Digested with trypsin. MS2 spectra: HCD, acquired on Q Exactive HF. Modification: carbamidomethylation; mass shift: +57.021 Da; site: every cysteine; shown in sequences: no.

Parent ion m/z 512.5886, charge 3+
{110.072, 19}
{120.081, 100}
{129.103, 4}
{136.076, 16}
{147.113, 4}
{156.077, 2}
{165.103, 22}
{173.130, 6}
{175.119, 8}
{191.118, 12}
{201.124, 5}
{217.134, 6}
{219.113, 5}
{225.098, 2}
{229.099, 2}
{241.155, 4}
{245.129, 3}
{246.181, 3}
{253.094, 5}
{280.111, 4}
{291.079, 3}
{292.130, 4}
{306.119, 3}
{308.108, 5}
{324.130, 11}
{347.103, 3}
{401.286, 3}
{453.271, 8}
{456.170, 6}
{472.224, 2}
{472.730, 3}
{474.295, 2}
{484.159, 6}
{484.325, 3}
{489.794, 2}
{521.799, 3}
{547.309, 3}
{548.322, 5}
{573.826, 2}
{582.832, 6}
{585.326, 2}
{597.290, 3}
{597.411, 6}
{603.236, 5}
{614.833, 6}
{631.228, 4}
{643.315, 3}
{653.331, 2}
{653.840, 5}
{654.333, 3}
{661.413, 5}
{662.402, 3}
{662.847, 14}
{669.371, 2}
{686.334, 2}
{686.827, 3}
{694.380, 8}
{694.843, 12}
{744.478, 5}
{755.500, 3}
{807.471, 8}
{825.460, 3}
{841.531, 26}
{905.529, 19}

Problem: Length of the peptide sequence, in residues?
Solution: 12 residues in total.

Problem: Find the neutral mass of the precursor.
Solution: Applying (m/z − 1.00728) × 3 yields 1534.744 Da.

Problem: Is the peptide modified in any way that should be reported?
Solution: Yes, the peptide carries oxidation on M9.

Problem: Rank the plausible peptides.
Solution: {"FCADHPFLM(+15.99)LIR": "very strong, 99%"}

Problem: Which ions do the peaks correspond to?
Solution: 175.12 y1 +R | 401.29 y3 +LI | 548.32 y4 +M(+15.99) | 661.41 y5 +L | 905.53 y7 +PF | 453.27 y7^2+ | 521.80 y8^2+ +H | 614.83 y10^2+ +AD | 694.84 y11^2+ +C | 308.11 b2 +FC | 631.23 b5 +ADH | 484.33 y4-CH4SO | 597.41 y5-CH4SO | 744.48 y6-CH4SO | 841.53 y7-CH4SO | 582.83 y10-CH4SO^2+ | 662.85 y11-CH4SO^2+ | 686.33 y11-NH3^2+ | 280.11 a2 | 603.24 a5 | 217.13 int PF-CO | 225.10 int DH-CO | 245.13 int PF | 253.09 int DH | 324.13 int ADH | 347.10 int CAD | 484.16 int CADH | 110.07 H immonium | 120.08 F immonium

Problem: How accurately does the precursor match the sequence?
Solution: Referenced to the computed m/z of 512.5881, the error is +1.0 ppm.

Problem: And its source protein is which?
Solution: Serpin B6 (serpinb1l3, Q7T309), residues 353 to 364.

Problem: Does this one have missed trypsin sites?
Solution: Missed sites: 0.